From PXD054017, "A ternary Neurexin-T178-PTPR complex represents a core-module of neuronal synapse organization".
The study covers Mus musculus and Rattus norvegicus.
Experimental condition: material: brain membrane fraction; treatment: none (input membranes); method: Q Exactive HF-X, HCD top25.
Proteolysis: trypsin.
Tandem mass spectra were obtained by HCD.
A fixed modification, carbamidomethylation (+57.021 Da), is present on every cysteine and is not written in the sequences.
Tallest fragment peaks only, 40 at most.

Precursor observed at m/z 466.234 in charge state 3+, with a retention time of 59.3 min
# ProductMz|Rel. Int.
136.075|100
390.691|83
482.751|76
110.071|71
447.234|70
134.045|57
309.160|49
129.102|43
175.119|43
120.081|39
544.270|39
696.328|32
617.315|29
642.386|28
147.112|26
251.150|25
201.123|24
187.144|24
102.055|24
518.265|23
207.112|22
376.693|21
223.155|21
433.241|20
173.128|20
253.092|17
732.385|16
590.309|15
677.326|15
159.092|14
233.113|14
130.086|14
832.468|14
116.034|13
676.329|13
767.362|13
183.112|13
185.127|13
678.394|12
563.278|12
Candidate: HLATGHYLAAEVD
Certainty: secure
Modifications: none | Chemical formula: C62H93N17O20 | Monoisotopic mass: 1395.6783 Da | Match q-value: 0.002 | Observed mass: 1395.680 Da | Termini: one end was not made by the enzyme | Order not shown by the fragments: H1-L2, A3-H6
Identified fragments: imm(Y) (136.075); b(7)++ (390.691); b(9)++ (482.751); imm(H) (110.071); b(8)++ (447.234); y(1) (134.045); b(6)++ (309.160); b(6) (617.315); b(2) (251.150); imm(E) (102.055); b(10)++ (518.265); a(2) (223.155); y(2) (233.113); y(1)-H2O (116.034); internal LA (185.127)